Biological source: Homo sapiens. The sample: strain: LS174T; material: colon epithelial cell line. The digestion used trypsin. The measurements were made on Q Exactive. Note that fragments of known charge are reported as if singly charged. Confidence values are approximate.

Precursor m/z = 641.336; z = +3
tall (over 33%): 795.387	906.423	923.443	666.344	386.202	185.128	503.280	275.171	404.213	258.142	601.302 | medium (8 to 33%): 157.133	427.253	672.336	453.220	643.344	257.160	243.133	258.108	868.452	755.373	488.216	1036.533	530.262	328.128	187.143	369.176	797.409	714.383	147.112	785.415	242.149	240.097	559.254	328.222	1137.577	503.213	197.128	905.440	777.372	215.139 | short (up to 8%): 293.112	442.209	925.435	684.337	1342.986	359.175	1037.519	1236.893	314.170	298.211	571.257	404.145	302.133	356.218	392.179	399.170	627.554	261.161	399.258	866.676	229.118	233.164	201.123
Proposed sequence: IAIELCAATLQEYVEQK - 99%
Modifications: none
Chemical formula: C85H140N20O28S
Monoisotopic mass: 1920.9867 Da
Cleavages seen: 14 of 16
Measured neutral mass: 1920.986 Da
Cleavage: one end was not made by the enzyme
Stretches of unproven order: I1-A2, L5-C6
Ions assigned: 795.39: y6 | 906.42: y7-NH3 | 923.44: y7 | 666.34: y5 | 386.20: y3-H2O | 185.13: b2 | 503.28: y4 | 275.17: y2 | 404.21: y3 | 258.14: y2-NH3 | 157.13: a2 | 427.25: b4 | 453.22: y7-H2O^2+ | 643.34: b6 | 257.16: y2-H2O | 243.13: internal-IE | 258.11: internal-QE | 868.45: b9-H2O | 1036.53: y8 | 187.14: internal-TL-CO | 714.38: b7 | 147.11: y1 | 785.42: b8 | 242.15: internal-LQ | 240.10: internal-QE-H2O | 1137.58: y9 | 197.13: internal-TL-H2O | 905.44: y7-H2O | 777.37: y6-H2O | 215.14: internal-TL | 293.11: internal-EY | 359.18: internal-LCAA | 314.17: internal-AIE | 298.21: b3 | 356.22: internal-IEL | 392.18: internal-EYV | 399.26: a4 | 229.12: internal-VE | 201.12: internal-VE-CO